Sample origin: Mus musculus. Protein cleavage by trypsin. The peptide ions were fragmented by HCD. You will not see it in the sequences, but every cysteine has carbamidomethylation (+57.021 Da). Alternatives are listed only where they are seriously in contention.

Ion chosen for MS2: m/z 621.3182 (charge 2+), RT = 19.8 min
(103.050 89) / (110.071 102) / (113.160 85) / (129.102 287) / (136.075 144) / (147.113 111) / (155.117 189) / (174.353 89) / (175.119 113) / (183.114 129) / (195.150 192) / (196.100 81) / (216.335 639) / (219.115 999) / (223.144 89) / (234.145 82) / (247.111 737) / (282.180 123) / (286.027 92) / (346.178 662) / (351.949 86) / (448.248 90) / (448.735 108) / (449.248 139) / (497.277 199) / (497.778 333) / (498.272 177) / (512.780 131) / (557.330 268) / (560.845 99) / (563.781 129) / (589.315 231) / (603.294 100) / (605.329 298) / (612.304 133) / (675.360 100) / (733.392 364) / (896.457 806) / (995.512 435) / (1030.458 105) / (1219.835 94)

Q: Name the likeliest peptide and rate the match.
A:
- M(ox)VVYQGGTSRK, probability 98%

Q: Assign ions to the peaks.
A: y1 147.113 | y6 605.329 | y7 733.392 | y8 896.457 | y8++ 448.735 | y9 995.512 | y9++ 498.272 | b2 247.111 | b3 346.178 | y1-H2O 129.102 | b2-CH4SO 183.114 | b3-CH4SO 282.180 | a2 219.115 | precursor-CH4SO++ 589.315 | precursor-H2O++ 612.304 | imm. Y 136.075